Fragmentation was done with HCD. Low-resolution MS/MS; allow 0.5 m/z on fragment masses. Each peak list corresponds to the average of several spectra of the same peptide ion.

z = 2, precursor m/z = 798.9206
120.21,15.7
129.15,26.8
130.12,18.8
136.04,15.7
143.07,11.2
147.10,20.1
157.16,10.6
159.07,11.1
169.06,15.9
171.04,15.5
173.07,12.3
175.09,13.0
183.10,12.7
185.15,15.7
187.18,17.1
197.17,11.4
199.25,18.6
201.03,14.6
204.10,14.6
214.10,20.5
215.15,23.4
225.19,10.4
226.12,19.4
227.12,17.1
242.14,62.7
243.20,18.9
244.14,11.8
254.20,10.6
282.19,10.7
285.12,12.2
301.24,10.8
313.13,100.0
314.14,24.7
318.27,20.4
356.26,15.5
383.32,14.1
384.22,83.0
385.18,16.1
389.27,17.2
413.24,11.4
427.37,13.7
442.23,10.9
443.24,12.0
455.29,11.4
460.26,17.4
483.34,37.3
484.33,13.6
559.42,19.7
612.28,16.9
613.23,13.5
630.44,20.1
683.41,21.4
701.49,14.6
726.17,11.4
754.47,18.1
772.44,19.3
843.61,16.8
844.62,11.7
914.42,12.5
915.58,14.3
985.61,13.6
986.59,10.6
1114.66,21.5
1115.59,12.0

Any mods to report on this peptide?
Yes: acetylation on the N-terminus.

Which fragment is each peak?
147.10 y1, 204.10 y2, 318.27 y3, 389.27 y4, 460.26 y5, 559.42 y6, 630.44 y7, 701.49 y8, 772.44 y9, 843.61 y10, 914.42 y11, 985.61 y12, 1114.66 y13, 171.04 b2, 242.14 b3, 313.13 b4, 384.22 b5, 483.34 b6, 612.28 b7, 683.41 b8, 754.47 b9, 129.15 y1-18, 187.18 y2-17, 301.24 y3-17, 443.24 y5-17, 143.07 a2, 214.10 a3, 285.12 a4, 356.26 a5, 455.29 a6, 385.18 b5 isotope, 484.33 b6 isotope, 844.62 y10 isotope, 986.59 y12 isotope, 1115.59 y13 isotope

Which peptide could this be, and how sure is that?
- (ac)-AGAAAVEAAAAAAVAANGK, 0.99